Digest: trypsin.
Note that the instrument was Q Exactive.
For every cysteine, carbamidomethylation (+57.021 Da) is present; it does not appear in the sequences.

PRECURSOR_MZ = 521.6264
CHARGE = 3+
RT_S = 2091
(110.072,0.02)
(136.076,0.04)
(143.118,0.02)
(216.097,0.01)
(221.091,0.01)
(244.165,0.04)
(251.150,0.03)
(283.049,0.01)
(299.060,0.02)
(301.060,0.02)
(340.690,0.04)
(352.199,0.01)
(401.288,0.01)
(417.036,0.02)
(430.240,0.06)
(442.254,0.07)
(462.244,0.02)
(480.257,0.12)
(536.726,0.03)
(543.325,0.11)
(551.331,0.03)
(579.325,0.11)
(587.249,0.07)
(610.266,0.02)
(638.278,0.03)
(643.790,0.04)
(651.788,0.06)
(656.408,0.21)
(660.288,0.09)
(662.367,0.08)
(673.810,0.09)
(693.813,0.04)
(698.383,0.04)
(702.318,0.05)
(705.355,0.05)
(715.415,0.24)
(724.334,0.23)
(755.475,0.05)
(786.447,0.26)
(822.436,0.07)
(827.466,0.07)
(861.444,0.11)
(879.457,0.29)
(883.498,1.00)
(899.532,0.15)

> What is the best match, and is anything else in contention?
HLTQVTPAGQEIIR [secure]

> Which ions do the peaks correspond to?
{"401.288": "y3+", "715.415": "y6+", "786.447": "y7+", "883.498": "y8+", "442.254": "y8++", "251.150": "b2+", "352.199": "b3+", "480.257": "b4+", "579.325": "b5+", "340.690": "b6++", "698.383": "y6-NH3+", "462.244": "b4-H2O+", "662.367": "b6-H2O+", "551.331": "a5+", "110.072": "immonium H"}

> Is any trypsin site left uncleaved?
Count: 0.

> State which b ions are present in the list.
b2, b3, b4, b5 and b6.

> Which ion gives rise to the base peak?
The peak at m/z 883.498 is assigned to y8+, which represents the last 8 residues (PAGQEIIR), charge 1+.